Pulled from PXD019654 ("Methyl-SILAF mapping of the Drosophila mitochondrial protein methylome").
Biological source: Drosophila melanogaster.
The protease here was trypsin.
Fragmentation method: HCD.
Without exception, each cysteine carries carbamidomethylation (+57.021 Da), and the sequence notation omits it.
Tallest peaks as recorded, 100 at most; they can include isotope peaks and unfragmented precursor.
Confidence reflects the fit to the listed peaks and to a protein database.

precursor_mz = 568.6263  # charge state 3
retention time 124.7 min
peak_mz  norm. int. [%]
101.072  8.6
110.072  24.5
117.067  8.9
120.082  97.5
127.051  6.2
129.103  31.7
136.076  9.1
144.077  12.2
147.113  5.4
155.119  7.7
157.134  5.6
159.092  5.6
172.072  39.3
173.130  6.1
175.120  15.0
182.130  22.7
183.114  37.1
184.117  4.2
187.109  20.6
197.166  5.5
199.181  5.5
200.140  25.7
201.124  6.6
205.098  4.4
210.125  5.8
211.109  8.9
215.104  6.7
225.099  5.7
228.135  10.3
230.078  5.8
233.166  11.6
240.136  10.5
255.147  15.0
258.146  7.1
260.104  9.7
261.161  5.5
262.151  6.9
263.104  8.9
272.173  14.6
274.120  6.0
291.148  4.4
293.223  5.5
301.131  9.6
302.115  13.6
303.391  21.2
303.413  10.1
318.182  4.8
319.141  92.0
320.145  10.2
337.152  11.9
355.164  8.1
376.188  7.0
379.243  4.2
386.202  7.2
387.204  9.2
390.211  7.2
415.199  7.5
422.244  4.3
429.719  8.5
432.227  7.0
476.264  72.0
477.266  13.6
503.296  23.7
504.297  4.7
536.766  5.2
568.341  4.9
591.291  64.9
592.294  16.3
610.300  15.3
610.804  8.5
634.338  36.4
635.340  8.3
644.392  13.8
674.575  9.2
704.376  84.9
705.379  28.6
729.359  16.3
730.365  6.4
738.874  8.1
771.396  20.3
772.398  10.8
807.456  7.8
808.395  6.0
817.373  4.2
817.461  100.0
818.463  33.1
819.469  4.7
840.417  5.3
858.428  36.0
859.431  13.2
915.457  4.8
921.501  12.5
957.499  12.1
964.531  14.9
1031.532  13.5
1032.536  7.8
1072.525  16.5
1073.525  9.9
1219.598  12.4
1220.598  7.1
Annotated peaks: 101.072 a1 | 110.072 imm H | 120.082 imm F | 175.120 y1 | 200.140 a2 | 210.125 b2-18 | 211.109 b2-17 | 228.135 b2 | 240.136 internal-GSI-18 | 258.146 internal-GSI | 262.151 y2 | 355.164 b4-17 | 376.188 internal-IFD | 386.202 y6(2+) | 390.211 y3 | 429.719 y7(2+) | 503.296 y4 | 504.297 y4 13C | 536.766 y9(2+) | 610.300 y10(2+) | 610.804 y10(2+) 13C | 634.338 y5 | 635.340 y5 13C | 729.359 b7-18 | 730.365 b7-18 13C | 738.874 y13(2+) | 771.396 y6 | 772.398 y6 13C | 840.417 y7-18 | 858.428 y7 | 859.431 y7 13C | 915.457 b9-18 | 957.499 y8 | 1072.525 y9 | 1073.525 y9 13C | 1219.598 y10 | 1220.598 y10 13C
Proposed peptide: QVGSIFDVSHMLQSR
Chance of being right: 0.99
Also possible: none
Modified residues: none
Elemental formula: C73H118N22O23S
Calculated monoisotopic mass: 1702.8461 Da
Matched intensity: 34%
Cleavages seen: 11 of 14
Source protein: Aminomethyltransferase (Gcst, Q5BII9)
Residues: 71-85
Protein's organism: Drosophila melanogaster